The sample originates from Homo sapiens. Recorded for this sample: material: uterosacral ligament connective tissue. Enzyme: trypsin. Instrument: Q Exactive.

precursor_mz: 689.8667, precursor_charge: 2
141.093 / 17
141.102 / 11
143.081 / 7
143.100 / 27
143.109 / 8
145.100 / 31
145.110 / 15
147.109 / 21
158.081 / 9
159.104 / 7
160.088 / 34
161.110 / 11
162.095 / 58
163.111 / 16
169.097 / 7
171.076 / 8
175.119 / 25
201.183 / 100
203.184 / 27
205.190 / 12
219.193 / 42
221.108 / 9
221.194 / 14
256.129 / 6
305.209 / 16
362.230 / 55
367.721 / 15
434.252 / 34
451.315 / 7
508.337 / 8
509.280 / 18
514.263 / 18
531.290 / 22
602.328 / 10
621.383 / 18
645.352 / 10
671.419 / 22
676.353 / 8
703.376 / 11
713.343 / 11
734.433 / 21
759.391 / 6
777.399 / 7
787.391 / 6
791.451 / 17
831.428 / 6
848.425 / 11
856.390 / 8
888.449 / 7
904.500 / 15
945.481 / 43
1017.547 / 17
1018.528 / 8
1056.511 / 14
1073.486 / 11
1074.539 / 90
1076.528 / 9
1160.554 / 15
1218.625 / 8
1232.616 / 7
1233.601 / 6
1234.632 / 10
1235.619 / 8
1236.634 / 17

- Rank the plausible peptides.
  [+304.2054]-EGGQTAPASTR
Confidence: almost certain
Next best: none

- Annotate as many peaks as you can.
  175.12  y1
305.21  cleaved tag
434.25  b1
514.26  y5-NH3
531.29  y5
602.33  y6
676.35  b4
703.38  y7
759.39  b5-H2O
777.40  b5
831.43  y8
848.43  b6
888.45  y9
945.48  b7

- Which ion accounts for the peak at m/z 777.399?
  At m/z 777.399: b5, corresponding to the first 5 residues (EGGQT), charge 1+.

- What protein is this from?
  Gelsolin (GSN, P06396), residues 554 to 564; it is shared, with other genes numbering 1.

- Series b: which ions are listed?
  b1, b4, b5, b6 and b7.